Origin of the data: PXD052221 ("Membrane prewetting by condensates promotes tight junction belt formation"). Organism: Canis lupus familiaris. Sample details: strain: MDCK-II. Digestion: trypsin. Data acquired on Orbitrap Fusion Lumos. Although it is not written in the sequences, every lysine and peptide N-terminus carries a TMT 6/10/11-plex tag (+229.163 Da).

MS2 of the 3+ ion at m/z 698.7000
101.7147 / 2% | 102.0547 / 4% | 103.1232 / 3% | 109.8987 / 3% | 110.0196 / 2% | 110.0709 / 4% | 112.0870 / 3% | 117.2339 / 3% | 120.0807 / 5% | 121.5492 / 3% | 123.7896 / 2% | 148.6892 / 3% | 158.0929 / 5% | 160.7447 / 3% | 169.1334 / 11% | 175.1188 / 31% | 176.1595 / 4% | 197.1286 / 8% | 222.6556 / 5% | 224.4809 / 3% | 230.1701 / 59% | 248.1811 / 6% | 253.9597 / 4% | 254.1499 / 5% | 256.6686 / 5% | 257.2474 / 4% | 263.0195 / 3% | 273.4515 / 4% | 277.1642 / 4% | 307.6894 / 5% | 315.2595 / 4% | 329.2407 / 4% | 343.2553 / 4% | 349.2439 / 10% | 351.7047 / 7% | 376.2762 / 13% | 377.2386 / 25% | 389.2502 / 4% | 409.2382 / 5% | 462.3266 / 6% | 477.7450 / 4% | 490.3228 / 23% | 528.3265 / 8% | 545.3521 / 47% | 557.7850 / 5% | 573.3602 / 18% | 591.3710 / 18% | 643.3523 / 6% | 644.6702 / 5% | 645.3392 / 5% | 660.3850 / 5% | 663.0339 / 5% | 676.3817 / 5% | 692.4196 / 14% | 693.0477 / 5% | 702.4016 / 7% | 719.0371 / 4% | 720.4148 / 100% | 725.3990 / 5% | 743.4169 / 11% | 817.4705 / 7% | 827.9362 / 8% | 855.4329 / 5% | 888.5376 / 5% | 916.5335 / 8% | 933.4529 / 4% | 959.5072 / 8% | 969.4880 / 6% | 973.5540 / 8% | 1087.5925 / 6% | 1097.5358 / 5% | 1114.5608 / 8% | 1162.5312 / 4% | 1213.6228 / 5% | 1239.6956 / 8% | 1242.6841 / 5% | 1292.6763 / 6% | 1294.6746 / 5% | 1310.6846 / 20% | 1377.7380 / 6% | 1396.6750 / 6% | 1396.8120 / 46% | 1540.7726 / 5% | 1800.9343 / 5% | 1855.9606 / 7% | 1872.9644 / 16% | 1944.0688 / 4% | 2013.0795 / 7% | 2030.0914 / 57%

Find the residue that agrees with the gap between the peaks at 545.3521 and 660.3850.
The separation is 115.0329, consistent with aspartate (D) at residue mass 115.0269.

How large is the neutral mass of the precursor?
2093.078 Da, where the mass equals 3 times (m/z − 1.00728).

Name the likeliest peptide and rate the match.
- FITEPVGNAEM(+15.99)DTLRR, 0.99

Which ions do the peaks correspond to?
102.0547 E immonium, 112.0870 R-NH3 immonium, 120.0807 F immonium, 158.0929 y1-NH3, 175.1188 y1, 222.6556 y3^2, 230.1701 intact tag, 254.1499 int. PVG, 349.2439 a1, 377.2386 b1, 462.3266 a2, 490.3228 b2, 528.3265 y4-NH3, 545.3521 y4, 573.3602 b3-H2O, 591.3710 b3, 643.3523 y5-NH3, 660.3850 y5, 692.4196 a4, 702.4016 b4-H2O, 720.4148 b4, 743.4169 y6-CH4SO, 817.4705 b5, 888.5376 a6, 916.5335 b6, 973.5540 b7, 1087.5925 b8, 1114.5608 y10-CH4SO, 1213.6228 y11-CH4SO, 1310.6846 y12-CH4SO, 1540.7726 y14-CH4SO

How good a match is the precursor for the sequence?
The theoretical m/z is 698.6999, which gives an error of +0.2 ppm.

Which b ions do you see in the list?
b1, b2, b3, b4, b5, b6, b7 and b8.

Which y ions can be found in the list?
y1, y3, y4 and y5.